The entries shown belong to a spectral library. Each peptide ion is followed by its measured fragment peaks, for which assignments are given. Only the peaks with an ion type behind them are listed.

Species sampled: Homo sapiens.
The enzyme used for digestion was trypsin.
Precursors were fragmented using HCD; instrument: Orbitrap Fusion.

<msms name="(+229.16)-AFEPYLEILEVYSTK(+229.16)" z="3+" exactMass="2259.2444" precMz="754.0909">
<mz>102.055 120.081 136.075 199.180 215.139 227.176 230.170 243.134 356.218 376.275 448.277 477.323 503.249 564.355 577.318 674.371 709.404 727.419 809.437 826.488 837.434 922.524 937.519 950.517 955.528 1068.619 1079.561 1192.644 1305.735 1306.740 1434.775</mz>
<i>5 17 8 3 5 3 25 28 5 36 3 29 5 47 21 6 4 70 4 26 64 3 3 23 22 8 100 22 3 4 5</i>
<assignment>"imm E" "imm F" "imm Y" "int. IL-CO" "int. LE-CO" "int. IL" "tag ion" "int. LE" "int. LEI" "y1+" "b2+" "y2+" "int. EPYL" "y3+" "b3+" "b4+" "y4-H2O+" "y4+" "a5+" "y5+" "b5+" "a6+" "y6-H2O+" "b6+" "y6+" "y7+" "b7+" "b8+" "b9+" "b9+ 13C" "b10+"</assignment>
</msms>
Est. probability: 0.99

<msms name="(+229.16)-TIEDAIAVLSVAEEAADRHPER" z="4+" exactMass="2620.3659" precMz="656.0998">
<mz>143.117 171.112 175.119 187.107 230.170 347.691 401.215 444.303 476.241 538.273 540.762 573.344 605.282 640.803 688.372 690.335 694.374 724.848 725.340 731.414 733.853 759.409 781.386 790.394 839.929 844.498 866.442 866.945 872.493 875.448 931.990 943.530 1042.603</mz>
<i>4 3 15 4 8 9 5 5 5 6 7 3 5 22 45 16 9 4 6 3 79 100 5 65 32 3 3 5 27 46 5 44 9</i>
<assignment>"int. AV-CO" "int. AV" "y1+" "int. SV" "tag ion" "y5++" "y3+" "b2+" "y8++" "y4+" "y9++" "b3+" "y10++" "y11++" "b4+" "y12++" "y5+" "y13-H2O++" "y13-NH3++" "a5+" "y13++" "b5+" "y14-H2O++" "y14++" "y15++" "a6+" "y16-H2O++" "y16-H2O++ 13C" "b6+" "y16++" "y17++" "b7+" "b8+"</assignment>
</msms>
Est. probability: 0.99

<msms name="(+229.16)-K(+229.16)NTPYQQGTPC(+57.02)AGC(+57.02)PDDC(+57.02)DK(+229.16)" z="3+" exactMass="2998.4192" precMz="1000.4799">
<mz>230.096 230.170 258.090 289.096 329.129 376.275 386.149 401.763 489.723 491.301 531.820 546.180 569.738 587.428 595.850 603.175 651.330 659.880 688.391 701.473 729.911 730.405 738.915 762.311 766.361 774.525 784.512 802.520 867.459 881.391 902.977 931.489 931.987 960.424 978.441 994.474 1011.500 1034.647 1062.636 1138.469 1162.696 1190.694 1195.492 1266.530 1318.754 1375.779 1426.557 1448.829 1458.808 1459.805 1476.820 1505.604 1523.613 1624.664 1681.690</mz>
<i>7 24 11 4 6 38 3 13 14 6 12 9 3 7 28 3 27 30 44 10 12 17 65 39 26 9 3 21 10 7 6 4 5 4 100 6 7 8 17 13 4 17 38 25 14 10 11 13 4 5 28 4 52 3 7</i>
<assignment>"int. PC(+57.02)-CO" "tag ion" "int. PC(+57.02)" "int. C(+57.02)AG" "int. PC(+57.02)A" "y1+" "int. PC(+57.02)AG" "b3++" "y6++" "y2+" "b5++" "int. PC(+57.02)AGC(+57.02)" "y7++" "b1+" "b6++" "int. PDDC(+57.02)D" "y3+" "b7++" "b8++" "b2+" "b9-H2O++" "b9-NH3++" "b9++" "y11++" "y4+" "a3+" "b3-H2O+" "b3+" "b11++" "y5+" "b12++" "b13++" "b13++ 13C" "y6-H2O+" "y6+" "p-H2O+++" "b14++" "a5+" "b5+" "y7+" "a6+" "b6+" "y8+" "y9+" "b7+" "b8+" "y10+" "a9+" "b9-H2O+" "b9-NH3+" "b9+" "y11-H2O+" "y11+" "y12+" "y13+"</assignment>
</msms>
Est. probability: 0.99

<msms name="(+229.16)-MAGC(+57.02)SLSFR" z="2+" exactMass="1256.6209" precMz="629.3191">
<mz>112.087 120.081 158.092 175.119 230.170 305.161 322.187 333.219 361.210 392.193 409.218 432.248 489.270 522.304 609.336 620.313 621.306 649.299 708.335 718.323 736.333 769.365 821.422 826.389 831.406 849.416 897.425 908.451 918.437 936.448 1065.498</mz>
<i>7 25 18 76 100 21 7 17 36 16 5 20 11 5 9 31 10 24 9 14 58 8 13 31 6 42 73 9 21 52 6</i>
<assignment>"imm R-NH3" "imm F" "y1-NH3+" "y1+" "tag ion" "y2-NH3+" "y2+" "a1+" "b1+" "y3-NH3+" "y3+" "b2+" "b3+" "y4+" "y5+" "p-H2O++" "a4+" "b4+" "a5+" "b5-H2O+" "b5+" "y6+" "a6+" "y7+" "b6-H2O+" "b6+" "y8+" "a7+" "b7-H2O+" "b7+" "b8-H2O+"</assignment>
</msms>
Est. probability: 0.99

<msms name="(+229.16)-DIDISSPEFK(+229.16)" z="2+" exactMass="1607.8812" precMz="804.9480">
<mz>120.081 201.123 227.103 229.118 230.170 345.197 376.275 430.286 458.280 523.344 573.308 652.388 658.398 686.393 749.440 755.416 773.425 795.943 832.463 836.472 842.447 860.457 923.504 1018.573 1036.589 1058.558 1086.552 1134.581 1151.616 1205.629 1233.614 1264.695</mz>
<i>5 3 3 3 50 42 38 9 15 28 100 5 5 31 65 3 31 18 8 28 14 28 44 2 39 4 21 3 19 4 7 13</i>
<assignment>"imm F" "int. IS" "int. PE" "int. ID" "tag ion" "b1+" "y1+" "a2+" "b2+" "y2+" "b3+" "y3+" "a4+" "b4+" "y4+" "b5-H2O+" "b5+" "p-H2O++" "a6+" "y5+" "b6-H2O+" "b6+" "y6+" "y7-H2O+" "y7+" "a8+" "b8+" "y8-NH3+" "y8+" "a9+" "b9+" "y9+"</assignment>
</msms>
Est. probability: 0.99